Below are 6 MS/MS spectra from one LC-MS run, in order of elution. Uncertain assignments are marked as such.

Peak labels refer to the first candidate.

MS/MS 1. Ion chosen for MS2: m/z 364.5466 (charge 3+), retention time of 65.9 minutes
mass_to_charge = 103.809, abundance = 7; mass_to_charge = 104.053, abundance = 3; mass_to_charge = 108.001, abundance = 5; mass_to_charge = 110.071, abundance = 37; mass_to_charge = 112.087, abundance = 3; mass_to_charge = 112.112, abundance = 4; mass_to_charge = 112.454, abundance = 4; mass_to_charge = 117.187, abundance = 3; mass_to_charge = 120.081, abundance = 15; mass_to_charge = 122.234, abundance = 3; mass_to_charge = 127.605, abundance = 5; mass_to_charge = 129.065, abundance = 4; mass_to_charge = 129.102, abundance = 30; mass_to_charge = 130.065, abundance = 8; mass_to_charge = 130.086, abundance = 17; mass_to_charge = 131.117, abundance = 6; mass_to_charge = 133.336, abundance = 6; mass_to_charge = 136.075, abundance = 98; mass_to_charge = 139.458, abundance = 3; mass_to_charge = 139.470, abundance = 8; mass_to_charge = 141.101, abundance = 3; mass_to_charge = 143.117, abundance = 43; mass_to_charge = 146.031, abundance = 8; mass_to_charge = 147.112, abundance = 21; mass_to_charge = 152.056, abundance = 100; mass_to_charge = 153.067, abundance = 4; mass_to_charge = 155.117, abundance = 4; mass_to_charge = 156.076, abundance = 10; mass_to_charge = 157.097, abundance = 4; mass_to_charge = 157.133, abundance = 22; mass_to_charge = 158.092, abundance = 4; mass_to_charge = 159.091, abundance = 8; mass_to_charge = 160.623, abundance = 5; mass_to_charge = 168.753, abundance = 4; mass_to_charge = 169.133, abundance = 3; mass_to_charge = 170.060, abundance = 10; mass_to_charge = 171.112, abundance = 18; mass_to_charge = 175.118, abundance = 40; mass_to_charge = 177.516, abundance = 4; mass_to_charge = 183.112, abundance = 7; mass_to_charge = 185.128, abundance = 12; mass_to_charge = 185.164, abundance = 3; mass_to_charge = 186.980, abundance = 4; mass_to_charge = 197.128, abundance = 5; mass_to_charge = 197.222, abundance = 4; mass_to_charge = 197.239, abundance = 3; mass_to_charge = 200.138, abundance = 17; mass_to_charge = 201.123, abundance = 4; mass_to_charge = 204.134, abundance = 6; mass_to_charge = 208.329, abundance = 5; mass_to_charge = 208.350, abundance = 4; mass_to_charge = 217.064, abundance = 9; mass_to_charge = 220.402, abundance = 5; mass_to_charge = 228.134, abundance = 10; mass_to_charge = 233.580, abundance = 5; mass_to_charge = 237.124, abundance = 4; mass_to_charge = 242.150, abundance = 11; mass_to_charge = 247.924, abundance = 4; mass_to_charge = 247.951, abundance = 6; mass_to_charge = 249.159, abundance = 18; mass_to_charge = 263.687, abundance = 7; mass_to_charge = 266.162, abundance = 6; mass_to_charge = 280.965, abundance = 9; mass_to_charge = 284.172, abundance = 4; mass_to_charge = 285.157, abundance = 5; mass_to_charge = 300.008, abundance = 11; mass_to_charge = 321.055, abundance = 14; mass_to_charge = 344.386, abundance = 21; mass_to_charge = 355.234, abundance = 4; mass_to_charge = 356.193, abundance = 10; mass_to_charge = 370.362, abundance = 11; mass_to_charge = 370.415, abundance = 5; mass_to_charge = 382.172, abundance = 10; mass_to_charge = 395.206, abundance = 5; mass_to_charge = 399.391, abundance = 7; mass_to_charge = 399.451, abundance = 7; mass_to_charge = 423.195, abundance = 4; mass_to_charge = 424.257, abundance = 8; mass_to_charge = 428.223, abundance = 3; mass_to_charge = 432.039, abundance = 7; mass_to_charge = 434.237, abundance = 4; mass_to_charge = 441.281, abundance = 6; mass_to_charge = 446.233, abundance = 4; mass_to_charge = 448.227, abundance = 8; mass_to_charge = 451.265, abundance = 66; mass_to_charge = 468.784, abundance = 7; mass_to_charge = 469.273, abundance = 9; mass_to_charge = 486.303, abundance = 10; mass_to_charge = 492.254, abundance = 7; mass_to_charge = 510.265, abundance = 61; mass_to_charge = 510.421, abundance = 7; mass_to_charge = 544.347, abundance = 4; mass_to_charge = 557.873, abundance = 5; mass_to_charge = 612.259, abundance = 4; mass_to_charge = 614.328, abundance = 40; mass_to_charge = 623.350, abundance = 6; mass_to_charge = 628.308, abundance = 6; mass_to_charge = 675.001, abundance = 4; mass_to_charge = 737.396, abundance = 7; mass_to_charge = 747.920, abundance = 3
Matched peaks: none
Top candidate: no reliable match

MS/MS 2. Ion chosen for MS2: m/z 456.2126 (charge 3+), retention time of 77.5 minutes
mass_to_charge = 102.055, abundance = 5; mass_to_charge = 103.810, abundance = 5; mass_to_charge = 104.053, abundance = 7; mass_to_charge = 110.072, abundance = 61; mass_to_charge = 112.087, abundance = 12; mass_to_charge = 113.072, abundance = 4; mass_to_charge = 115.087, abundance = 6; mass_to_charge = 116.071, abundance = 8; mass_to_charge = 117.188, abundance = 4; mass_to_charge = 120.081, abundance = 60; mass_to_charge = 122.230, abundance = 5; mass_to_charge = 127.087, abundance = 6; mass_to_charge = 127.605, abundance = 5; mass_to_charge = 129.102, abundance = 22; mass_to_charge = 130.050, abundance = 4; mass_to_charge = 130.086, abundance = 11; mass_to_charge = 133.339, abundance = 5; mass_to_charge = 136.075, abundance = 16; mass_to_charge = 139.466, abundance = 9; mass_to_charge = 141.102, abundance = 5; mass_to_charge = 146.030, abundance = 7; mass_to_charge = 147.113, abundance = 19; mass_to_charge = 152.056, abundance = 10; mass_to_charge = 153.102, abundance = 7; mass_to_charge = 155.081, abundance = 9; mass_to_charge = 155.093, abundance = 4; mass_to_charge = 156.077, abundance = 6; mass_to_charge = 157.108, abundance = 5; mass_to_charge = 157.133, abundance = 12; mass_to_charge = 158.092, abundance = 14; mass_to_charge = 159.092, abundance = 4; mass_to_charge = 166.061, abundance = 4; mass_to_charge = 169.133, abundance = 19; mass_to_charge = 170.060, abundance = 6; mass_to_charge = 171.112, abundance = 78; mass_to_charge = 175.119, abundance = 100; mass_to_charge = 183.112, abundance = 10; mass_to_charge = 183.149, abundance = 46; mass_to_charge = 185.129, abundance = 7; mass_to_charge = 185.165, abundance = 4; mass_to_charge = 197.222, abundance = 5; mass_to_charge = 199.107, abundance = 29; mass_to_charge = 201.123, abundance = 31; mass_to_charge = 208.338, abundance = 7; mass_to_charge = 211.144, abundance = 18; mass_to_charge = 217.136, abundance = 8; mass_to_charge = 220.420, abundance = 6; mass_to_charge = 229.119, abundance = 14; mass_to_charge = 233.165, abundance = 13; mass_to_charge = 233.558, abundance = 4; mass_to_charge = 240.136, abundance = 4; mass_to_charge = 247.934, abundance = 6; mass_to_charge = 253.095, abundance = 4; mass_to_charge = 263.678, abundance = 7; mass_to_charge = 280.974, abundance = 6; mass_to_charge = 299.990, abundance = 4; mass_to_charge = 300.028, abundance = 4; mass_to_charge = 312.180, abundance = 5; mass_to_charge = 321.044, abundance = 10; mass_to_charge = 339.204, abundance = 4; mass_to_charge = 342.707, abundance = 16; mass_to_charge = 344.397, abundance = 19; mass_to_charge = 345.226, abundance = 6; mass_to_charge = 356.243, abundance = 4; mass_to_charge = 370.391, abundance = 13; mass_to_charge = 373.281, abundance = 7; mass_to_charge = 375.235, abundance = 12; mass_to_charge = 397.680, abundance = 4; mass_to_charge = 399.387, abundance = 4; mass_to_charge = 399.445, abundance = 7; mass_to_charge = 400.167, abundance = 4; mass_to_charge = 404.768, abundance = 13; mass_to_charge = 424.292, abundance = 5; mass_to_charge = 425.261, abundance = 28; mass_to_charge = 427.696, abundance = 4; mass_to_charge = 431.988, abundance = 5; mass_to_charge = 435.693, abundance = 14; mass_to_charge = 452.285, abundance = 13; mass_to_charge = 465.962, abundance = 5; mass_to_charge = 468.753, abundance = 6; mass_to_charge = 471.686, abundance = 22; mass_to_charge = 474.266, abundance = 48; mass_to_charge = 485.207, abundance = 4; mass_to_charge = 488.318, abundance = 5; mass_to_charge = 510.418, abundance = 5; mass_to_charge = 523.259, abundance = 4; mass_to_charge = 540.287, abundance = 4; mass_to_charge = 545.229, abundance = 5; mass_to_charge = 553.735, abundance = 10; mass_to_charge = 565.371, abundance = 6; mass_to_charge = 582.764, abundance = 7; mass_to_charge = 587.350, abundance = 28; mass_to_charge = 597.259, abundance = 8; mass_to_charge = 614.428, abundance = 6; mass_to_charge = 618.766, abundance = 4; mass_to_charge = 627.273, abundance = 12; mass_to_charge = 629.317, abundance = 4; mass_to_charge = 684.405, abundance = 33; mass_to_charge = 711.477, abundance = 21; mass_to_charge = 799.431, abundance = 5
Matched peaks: 175.12 is y1 +R, 312.18 is y2 +H, 425.26 is y3 +L, 427.70 is y6++ +YLD[+37.9469], 485.21 is y7++ +D, 553.74 is y8++ +H, 627.27 is y9++ +F, 471.69 is b7++, 157.11 is y1-H2O, 158.09 is y1-NH3, 545.23 is y8-NH3++, 618.77 is y9-NH3++, 233.17 is a2, 110.07 is H immonium, 112.09 is R-NH3 immonium, 120.08 is F immonium, 136.08 is Y immonium
Top candidate: LFHDYLDLHR, carrying a calcium ion in place of two protons (+37.947 Da) at an undetermined site (fairly confident)

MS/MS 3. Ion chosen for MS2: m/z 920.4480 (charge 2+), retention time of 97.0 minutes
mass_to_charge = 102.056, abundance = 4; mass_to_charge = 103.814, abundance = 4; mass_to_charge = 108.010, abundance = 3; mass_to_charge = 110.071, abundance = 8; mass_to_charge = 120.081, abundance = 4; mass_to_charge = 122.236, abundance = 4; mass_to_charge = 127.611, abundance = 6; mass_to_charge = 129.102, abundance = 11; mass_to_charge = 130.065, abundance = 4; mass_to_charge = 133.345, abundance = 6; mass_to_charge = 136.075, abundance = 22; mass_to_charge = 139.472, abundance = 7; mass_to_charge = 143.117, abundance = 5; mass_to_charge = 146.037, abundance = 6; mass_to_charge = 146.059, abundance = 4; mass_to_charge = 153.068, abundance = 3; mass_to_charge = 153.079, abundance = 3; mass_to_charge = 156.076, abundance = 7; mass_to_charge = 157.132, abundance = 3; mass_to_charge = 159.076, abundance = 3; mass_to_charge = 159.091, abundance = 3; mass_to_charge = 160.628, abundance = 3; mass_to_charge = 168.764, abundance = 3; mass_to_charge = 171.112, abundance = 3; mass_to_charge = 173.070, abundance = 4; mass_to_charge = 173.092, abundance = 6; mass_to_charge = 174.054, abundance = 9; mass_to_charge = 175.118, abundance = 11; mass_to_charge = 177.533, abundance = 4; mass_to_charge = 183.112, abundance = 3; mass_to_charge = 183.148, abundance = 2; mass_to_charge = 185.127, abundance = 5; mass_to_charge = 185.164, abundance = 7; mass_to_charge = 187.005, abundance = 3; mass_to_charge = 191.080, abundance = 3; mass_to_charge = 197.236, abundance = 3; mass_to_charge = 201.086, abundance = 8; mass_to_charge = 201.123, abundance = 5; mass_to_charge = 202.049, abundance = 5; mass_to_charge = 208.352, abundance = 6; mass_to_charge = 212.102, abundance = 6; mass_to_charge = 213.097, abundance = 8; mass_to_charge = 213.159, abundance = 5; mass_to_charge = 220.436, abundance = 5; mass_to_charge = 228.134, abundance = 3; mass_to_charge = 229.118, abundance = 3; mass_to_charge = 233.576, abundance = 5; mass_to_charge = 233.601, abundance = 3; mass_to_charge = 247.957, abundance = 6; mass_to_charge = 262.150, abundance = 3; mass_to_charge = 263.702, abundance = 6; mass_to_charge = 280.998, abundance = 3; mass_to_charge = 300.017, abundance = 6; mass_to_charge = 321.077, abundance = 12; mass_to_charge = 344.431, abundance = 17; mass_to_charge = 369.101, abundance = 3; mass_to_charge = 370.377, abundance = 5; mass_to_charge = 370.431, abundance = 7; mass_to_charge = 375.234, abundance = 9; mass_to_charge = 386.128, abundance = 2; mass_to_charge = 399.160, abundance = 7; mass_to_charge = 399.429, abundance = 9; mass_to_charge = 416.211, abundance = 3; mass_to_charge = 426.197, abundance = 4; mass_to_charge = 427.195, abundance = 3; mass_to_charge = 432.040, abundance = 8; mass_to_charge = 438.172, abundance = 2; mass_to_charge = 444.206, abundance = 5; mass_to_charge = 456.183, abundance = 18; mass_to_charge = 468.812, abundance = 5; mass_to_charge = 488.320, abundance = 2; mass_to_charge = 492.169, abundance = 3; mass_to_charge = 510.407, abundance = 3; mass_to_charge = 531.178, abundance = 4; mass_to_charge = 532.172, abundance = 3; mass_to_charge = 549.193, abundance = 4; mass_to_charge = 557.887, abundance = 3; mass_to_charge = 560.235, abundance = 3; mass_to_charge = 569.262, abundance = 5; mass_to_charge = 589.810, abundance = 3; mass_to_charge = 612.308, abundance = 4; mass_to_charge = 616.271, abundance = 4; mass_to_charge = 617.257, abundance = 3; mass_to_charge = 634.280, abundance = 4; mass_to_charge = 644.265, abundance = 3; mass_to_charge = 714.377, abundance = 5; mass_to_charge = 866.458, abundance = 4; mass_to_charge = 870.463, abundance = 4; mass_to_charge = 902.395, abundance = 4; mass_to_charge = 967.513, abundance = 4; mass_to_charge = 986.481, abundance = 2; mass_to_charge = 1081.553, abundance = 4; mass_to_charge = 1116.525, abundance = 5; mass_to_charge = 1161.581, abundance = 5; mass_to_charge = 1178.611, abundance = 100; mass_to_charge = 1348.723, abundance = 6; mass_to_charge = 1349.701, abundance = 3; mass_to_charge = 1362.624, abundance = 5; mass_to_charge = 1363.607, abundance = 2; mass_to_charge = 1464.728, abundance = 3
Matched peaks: 175.12 is y1 +R, 262.15 is y2 +S, 375.23 is y3 +I, 488.32 is y4 +I, 866.46 is y7 +YNT, 967.51 is y8 +T, 1081.55 is y9 +N, 1178.61 is y10 +P, 589.81 is y10++, 1348.72 is y12 +GL, 492.17 is b4, 549.19 is b5 +G, 1161.58 is y10-NH3, 531.18 is b5-H2O, 644.27 is b6-H2O, 191.08 is a1, 136.08 is Y immonium, 159.09 is W immonium
Top candidate: W[+31.9898]SADGLPNTYNTIISR (fairly confident)
Calculated monoisotopic mass: 1838.8799 Da
Intensity explained: 32%
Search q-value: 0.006

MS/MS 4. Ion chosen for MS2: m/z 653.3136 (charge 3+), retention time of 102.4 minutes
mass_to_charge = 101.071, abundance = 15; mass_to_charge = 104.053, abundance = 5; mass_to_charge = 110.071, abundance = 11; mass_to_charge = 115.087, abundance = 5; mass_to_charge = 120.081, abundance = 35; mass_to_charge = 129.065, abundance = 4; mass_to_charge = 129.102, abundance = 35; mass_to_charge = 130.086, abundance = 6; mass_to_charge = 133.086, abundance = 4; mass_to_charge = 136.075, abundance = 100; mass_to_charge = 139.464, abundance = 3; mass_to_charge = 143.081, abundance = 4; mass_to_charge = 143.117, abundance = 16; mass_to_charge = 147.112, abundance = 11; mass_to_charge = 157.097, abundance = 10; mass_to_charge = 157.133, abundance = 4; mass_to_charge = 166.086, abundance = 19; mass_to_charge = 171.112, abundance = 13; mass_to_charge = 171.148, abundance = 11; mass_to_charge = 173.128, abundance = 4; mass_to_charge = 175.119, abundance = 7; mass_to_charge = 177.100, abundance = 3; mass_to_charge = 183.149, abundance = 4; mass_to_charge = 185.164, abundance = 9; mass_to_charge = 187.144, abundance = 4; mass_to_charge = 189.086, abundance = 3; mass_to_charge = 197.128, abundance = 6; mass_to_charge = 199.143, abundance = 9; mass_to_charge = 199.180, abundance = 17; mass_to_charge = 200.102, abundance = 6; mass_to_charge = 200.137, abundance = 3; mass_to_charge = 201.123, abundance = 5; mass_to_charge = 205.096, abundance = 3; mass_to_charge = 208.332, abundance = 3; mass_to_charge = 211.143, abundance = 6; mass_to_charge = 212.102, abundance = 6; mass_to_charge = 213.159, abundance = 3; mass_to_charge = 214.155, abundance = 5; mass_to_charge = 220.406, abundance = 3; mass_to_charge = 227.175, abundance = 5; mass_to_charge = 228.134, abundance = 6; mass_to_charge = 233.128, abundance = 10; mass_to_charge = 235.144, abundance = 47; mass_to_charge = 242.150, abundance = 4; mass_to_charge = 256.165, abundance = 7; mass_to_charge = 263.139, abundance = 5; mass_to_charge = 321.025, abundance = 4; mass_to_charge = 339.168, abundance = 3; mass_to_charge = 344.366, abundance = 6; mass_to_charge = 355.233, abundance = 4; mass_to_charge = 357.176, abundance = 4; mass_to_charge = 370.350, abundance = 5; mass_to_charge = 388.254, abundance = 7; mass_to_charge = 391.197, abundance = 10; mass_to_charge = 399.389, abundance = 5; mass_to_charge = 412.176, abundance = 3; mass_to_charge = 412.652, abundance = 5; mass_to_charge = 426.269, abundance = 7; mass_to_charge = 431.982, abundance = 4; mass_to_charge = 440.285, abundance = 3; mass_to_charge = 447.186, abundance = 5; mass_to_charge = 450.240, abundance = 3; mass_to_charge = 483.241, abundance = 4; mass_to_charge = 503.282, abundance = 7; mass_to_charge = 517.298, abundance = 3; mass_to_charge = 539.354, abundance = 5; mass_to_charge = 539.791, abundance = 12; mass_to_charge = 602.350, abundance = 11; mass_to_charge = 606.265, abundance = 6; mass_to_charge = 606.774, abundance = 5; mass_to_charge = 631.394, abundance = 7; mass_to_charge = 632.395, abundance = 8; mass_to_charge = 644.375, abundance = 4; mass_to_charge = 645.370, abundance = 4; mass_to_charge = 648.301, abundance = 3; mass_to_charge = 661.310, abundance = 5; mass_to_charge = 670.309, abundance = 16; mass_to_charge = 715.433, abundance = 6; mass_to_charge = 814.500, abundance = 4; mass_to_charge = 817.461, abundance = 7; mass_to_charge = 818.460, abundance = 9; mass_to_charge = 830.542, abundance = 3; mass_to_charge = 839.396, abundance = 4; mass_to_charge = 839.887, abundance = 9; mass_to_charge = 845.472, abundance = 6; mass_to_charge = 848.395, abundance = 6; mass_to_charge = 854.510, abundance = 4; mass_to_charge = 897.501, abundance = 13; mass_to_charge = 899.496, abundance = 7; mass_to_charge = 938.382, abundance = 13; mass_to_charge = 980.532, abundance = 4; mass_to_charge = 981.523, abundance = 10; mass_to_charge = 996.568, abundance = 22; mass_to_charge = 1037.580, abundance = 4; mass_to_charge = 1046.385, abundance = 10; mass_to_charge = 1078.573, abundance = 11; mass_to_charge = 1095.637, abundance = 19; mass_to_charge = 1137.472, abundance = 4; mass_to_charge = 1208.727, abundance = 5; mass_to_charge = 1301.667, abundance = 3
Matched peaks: none
Top candidate: no confident match

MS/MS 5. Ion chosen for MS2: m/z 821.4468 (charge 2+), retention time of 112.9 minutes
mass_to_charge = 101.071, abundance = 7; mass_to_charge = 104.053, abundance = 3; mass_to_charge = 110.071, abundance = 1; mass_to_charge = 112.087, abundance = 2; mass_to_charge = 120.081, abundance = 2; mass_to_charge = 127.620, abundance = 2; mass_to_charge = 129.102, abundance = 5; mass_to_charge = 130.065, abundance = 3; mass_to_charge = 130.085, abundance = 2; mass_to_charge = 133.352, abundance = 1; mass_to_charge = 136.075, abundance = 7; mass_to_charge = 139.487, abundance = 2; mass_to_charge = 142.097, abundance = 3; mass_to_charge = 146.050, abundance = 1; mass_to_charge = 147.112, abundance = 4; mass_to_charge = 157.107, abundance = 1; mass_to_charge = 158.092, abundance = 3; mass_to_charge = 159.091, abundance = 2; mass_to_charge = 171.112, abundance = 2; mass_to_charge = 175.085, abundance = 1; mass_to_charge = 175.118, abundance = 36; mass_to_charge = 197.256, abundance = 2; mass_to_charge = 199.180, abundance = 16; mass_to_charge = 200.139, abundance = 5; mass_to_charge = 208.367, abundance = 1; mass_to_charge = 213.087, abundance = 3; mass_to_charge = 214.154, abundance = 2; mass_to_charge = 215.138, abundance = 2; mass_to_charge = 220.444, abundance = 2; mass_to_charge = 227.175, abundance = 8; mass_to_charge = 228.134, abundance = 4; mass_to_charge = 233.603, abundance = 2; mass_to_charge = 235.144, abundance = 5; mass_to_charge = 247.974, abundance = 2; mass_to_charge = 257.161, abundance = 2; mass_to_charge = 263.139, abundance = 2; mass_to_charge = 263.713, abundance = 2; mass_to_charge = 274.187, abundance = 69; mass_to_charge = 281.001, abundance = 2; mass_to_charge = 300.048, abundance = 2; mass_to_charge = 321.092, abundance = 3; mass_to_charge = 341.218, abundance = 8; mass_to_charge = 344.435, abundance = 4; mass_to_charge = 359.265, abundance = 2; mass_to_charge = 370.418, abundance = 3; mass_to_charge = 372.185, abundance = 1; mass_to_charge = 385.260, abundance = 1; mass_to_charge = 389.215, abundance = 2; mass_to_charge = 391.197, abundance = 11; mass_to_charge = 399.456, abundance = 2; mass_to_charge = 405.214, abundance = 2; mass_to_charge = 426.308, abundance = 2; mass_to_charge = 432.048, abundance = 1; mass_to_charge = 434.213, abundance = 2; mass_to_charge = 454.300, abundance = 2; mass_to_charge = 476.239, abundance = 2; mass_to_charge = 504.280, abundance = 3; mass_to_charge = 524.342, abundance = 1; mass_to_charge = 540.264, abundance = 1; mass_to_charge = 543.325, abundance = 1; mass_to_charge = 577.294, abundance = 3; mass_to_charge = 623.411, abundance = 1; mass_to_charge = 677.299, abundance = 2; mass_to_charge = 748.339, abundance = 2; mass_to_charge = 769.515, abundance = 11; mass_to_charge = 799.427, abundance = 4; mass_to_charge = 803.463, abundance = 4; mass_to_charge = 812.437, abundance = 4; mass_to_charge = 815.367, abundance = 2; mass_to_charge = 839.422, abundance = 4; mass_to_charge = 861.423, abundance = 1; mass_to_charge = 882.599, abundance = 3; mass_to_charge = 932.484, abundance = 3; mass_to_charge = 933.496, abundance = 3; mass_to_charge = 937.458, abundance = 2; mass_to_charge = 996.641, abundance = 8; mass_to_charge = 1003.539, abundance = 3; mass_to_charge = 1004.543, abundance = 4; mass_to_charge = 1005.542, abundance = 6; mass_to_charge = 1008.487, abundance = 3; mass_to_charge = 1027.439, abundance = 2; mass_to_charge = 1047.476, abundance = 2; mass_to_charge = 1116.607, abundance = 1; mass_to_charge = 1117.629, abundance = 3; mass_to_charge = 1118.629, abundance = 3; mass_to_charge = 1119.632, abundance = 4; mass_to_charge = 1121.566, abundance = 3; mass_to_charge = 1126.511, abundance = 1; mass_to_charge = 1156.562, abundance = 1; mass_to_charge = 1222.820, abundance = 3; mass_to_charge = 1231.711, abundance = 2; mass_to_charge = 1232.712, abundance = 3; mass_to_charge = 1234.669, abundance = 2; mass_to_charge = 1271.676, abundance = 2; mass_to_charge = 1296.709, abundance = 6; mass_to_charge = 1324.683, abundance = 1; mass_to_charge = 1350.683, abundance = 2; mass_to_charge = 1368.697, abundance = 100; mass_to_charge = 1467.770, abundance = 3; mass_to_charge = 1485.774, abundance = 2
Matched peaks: 175.12 is y1 +R, 274.19 is y2 +V, 389.22 is y3 +D, 476.24 is y4 +S, 577.29 is y5 +T, 803.46 is y7 +LI, 263.14 is b2 +VY, 391.20 is b3 +Q, 504.28 is b4 +L, 839.42 is b7 +LAE[+21.9819], 1368.70 is b12, 1467.77 is b13 +V, 157.11 is y1-H2O, 158.09 is y1-NH3, 257.16 is y2-NH3, 372.19 is y3-NH3, 937.46 is y8-NH3, 1008.49 is y9-NH3, 1121.57 is y10-NH3, 1234.67 is y11-NH3, 1350.68 is b12-H2O, 235.14 is a2, 812.44 is p-H2O++, 199.18 is int. LL-CO, 215.14 is int. IT, 227.18 is int. LL, 405.21 is int. YQL, 101.07 is Q immonium, 112.09 is R-NH3 immonium, 136.08 is Y immonium
Top candidate: VYQLLAELITSDVR, carrying a sodium ion in place of a proton (+21.982 Da) at an undetermined site (fairly confident)

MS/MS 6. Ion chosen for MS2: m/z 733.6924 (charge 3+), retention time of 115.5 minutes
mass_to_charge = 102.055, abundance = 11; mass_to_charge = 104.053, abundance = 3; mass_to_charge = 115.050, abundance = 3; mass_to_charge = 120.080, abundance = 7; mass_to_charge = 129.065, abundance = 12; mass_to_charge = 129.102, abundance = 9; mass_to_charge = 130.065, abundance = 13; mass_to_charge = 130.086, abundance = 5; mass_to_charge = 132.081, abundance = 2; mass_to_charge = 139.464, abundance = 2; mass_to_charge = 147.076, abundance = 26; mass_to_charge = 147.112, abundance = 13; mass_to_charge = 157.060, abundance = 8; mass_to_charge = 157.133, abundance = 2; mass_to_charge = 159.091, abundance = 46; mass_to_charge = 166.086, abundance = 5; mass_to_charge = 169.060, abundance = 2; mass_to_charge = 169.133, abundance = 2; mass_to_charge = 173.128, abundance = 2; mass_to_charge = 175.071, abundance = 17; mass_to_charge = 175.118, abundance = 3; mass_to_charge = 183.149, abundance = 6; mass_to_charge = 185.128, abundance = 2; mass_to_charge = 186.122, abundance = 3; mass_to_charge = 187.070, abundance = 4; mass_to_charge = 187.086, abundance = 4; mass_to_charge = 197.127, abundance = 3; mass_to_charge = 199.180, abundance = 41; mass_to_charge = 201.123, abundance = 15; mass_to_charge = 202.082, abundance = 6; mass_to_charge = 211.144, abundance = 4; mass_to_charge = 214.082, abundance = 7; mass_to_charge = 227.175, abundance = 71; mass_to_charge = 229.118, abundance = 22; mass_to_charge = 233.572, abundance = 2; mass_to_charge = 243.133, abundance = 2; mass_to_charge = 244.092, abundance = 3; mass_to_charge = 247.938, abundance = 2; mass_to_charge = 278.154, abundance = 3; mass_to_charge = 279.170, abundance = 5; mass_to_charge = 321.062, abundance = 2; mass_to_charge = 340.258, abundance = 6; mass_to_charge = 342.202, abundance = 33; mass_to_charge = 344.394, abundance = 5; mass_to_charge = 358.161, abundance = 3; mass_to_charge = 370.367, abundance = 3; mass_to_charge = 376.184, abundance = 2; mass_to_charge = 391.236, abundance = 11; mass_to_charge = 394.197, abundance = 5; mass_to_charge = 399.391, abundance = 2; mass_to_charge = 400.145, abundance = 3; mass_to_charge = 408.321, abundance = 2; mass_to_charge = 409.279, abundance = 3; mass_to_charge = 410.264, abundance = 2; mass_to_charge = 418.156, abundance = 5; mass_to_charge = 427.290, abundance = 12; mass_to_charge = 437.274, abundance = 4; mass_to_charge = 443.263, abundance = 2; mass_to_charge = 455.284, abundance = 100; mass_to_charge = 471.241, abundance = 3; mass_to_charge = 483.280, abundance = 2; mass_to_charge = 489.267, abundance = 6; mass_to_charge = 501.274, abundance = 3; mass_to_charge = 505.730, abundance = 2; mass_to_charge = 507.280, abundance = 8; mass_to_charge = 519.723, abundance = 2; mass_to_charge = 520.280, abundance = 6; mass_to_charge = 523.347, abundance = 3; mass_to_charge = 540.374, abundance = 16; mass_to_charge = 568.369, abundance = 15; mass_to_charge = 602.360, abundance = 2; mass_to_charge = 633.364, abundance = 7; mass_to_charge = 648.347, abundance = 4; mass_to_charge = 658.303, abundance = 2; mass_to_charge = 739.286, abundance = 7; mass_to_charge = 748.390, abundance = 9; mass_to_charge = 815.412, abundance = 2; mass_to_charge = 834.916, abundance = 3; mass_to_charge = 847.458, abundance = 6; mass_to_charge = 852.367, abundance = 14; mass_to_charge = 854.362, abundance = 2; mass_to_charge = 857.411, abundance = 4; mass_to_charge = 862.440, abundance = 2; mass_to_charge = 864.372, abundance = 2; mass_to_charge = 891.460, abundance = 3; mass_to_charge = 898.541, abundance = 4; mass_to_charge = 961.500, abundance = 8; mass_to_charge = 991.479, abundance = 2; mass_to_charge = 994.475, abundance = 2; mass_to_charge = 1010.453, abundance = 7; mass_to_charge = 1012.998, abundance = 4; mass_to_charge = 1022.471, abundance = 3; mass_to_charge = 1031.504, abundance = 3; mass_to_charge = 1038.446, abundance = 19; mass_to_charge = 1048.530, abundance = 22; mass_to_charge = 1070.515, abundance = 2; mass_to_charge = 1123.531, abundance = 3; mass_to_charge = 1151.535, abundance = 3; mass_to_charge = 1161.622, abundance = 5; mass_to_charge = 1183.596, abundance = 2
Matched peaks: 147.11 is y1 +K, 278.15 is y2 +M, 391.24 is y3 +L, 520.28 is y4 +E, 633.36 is y5 +L, 748.39 is y6 +D, 847.46 is y7 +V, 961.50 is y8 +N, 1048.53 is y9 +S, 1161.62 is y10 +L, 834.92 is y14++, 891.46 is y15++ +I, 1013.00 is y18++ +GGE, 175.07 is b2 +SS, 418.16 is b5 +GGE, 739.29 is b8 +IAD[+21.9819], 852.37 is b9 +L, 1038.45 is b10 +W, 1151.54 is b11 +L, 129.10 is y1-H2O, 130.09 is y1-NH3, 1031.50 is y9-NH3, 157.06 is b2-H2O, 214.08 is b3-H2O, 400.15 is b5-H2O, 147.08 is a2, 1010.45 is a10, 1123.53 is a11, 202.08 is int. SGG, 244.09 is int. GGE, 358.16 is int. DLE, 471.24 is int. DLEL, 102.06 is E immonium, 104.05 is M immonium, 159.09 is W immonium
Top candidate: SSGGEIADLWLSNVDLELMK plus a sodium ion in place of a proton (+21.982 Da), site not determined (fairly confident)

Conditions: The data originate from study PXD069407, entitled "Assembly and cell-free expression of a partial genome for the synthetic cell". A multicistronic plasmid carrying several genes relevant to a synthetic cell, forming a partial minimal genome, was expressed in the recombinant PURE cell-free system. Conditions of this sample: material: cell-free expression reaction (PURE system); time: 16 h at 37 °C; extract: tryptic digest. The protease used was trypsin. These spectra were measured on Q Exactive.